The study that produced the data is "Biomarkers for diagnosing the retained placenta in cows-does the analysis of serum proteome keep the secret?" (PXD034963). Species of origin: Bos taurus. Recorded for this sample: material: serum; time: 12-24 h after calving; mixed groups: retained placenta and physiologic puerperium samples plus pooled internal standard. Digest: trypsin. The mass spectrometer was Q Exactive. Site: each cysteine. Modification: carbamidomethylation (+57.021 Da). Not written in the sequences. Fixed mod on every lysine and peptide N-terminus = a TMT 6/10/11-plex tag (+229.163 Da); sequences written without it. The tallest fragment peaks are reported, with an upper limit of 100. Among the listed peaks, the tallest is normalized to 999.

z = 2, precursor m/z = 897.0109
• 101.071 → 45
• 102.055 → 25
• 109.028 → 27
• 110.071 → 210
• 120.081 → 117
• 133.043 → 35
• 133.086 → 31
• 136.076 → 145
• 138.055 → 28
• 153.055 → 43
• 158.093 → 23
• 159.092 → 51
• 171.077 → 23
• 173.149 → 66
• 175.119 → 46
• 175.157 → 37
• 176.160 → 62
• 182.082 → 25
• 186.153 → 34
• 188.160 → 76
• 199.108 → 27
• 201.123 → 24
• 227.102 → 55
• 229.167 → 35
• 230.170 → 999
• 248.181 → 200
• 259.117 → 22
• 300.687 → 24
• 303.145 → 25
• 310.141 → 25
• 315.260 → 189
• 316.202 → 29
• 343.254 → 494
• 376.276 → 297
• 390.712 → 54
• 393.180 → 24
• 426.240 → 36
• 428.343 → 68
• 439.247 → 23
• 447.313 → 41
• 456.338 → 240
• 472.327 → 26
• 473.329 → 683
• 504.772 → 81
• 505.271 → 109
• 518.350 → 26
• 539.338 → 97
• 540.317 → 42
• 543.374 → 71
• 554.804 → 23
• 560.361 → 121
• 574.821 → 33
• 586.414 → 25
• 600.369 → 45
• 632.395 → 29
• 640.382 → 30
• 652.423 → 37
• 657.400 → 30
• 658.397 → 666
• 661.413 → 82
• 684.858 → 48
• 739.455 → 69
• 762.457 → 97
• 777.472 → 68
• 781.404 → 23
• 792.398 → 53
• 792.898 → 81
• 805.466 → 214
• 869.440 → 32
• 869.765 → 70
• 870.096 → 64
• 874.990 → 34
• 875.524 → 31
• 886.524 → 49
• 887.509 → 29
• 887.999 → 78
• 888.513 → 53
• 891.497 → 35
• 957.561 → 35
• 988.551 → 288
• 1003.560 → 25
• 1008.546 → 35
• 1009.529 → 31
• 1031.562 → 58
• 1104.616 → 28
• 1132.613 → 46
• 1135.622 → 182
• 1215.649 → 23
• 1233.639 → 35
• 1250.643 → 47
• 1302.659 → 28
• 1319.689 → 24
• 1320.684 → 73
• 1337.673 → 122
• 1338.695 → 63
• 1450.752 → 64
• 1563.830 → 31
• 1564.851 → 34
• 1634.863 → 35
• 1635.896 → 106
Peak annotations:
  376.276 y1
  473.329 y2
  560.361 y3
  661.413 y4
  762.457 y5
  891.497 y6
  988.551 y7
  1135.622 y8
  1250.643 y9
  1337.673 y10
  1450.752 y11
  343.254 b1
  456.338 b2
  543.374 b3
  658.397 b4
  805.466 b5
  1031.562 b7
  1132.613 b8
  1320.684 b10
  640.382 b4-H2O
  1215.649 b9-H2O
  315.260 a1
  428.343 a2
  777.472 a5
  1104.616 a8
  887.999 prec-H2O++
  199.108 PE-CO internal
  201.123 IS internal
  227.102 PE internal
  102.055 imm E
  120.081 imm F
  230.170 whole tag
Top candidate: LISDFPETTSPK 0.99
Elemental formula: C76[13C]8H135N15[15N]2O25; Theoretical neutral mass: 1792.0024 Da; Precursor mass error: +2.7 ppm